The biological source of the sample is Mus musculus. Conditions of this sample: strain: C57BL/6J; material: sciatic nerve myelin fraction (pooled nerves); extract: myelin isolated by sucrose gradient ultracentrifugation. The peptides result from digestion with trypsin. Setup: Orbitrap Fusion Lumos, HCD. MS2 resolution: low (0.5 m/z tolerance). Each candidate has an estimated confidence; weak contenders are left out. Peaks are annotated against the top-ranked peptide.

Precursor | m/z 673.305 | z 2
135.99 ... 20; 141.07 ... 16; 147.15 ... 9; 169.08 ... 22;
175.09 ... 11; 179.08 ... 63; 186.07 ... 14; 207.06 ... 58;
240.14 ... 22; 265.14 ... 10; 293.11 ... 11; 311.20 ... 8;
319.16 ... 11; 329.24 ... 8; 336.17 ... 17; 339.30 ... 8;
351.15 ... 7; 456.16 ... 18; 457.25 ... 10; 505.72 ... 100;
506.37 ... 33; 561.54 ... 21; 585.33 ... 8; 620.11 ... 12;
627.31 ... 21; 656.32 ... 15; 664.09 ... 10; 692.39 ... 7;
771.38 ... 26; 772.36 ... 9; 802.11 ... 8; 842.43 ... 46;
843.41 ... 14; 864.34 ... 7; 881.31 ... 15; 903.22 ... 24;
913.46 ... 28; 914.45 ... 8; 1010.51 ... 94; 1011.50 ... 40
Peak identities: {"135.99": "immonium Y", "147.15": "y1", "179.08": "a1", "207.06": "b1", "319.16": "y3", "336.17": "b2", "456.16": "y4", "505.72": "y10++", "585.33": "y5", "656.32": "b6-H2O", "771.38": "y7", "772.36": "y7 isotope", "842.43": "y8", "843.41": "y8 isotope", "913.46": "y9", "914.45": "y9 isotope", "1010.51": "y10", "1011.50": "y10 isotope"}
Proposed peptide: [Carbamyl]-YEPAAVSEHGDK
Reliability: high
Modifications: carbamylation on the N-terminus; Source protein: Sodium/potassium-transporting ATPase subunit alpha-1 (Atp1a1, Q8VDN2); Species: Mus musculus; Observed mass: 1344.595 Da